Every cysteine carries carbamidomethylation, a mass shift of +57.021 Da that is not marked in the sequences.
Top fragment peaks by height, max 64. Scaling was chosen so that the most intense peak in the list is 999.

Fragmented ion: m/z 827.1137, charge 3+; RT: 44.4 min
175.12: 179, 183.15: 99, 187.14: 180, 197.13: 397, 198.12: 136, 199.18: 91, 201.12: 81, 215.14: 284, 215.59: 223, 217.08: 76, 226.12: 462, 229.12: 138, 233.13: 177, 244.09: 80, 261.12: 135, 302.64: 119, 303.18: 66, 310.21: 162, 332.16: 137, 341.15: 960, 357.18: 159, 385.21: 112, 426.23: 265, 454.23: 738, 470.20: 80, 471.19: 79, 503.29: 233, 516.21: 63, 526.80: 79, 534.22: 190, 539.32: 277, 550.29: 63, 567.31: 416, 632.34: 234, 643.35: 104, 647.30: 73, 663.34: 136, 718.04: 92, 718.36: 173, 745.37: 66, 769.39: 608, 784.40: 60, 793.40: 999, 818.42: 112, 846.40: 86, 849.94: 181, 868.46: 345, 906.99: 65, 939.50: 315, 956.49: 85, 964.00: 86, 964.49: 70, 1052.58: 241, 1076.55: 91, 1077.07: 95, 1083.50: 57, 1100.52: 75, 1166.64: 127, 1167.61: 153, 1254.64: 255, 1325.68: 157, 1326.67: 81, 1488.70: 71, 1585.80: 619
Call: ITIPQDLLPYASDLAVHESIQR (prob. 99%)
Mods: none; Calculated monoisotopic mass: 2478.3118 Da; Mass error: +3.0 ppm; Bonds covered: 16 of 21; Organism: Echinococcus multilocularis
Explained peaks:
793.40  y14^2
341.15  int. PQD
454.23  int. IPQD
1585.80  y14
769.39  y6
226.12  int. PQ
567.31  int. PQDLL
197.13  b2-H2O
868.46  y7
939.50  y8
215.14  b2
1254.64  y11
1052.58  y9
632.34  y5
503.29  y4
534.22  int. PYASD
849.94  y15^2
187.14  a2
175.12  y1
233.13  int. PY-CO
310.21  b3-H2O
357.18  int. QDL
1325.68  y12
1167.61  y10
229.12  int. DL
332.16  int. PYA
663.34  y12^2
198.12  int. PQ-CO
261.12  int. PY
385.21  y6^2
718.04  y19^3
1076.55  y19^2
964.00  y17^2
201.12  int. SI
244.09  int. QD
526.80  y9^2
217.08  int. ES
647.30  int. PYASDL
303.18  y2
784.40  y14-H2O^2

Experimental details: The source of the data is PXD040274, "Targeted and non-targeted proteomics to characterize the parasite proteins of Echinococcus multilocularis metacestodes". Sample source (organism): Echinococcus multilocularis. Vesicle tissue lysed in 8 M urea, reduced, alkylated, short SDS-PAGE, lane cut into five slices, in-gel trypsin digestion; nanoLC C18 40-min gradient on Q Exactive, data-dependent top-10 label-free acquisition. Recorded for this sample: material: metacestode vesicle tissue; method: nanoLC C18, Q Exactive, data-dependent label-free. Digest: trypsin. These are HCD spectra.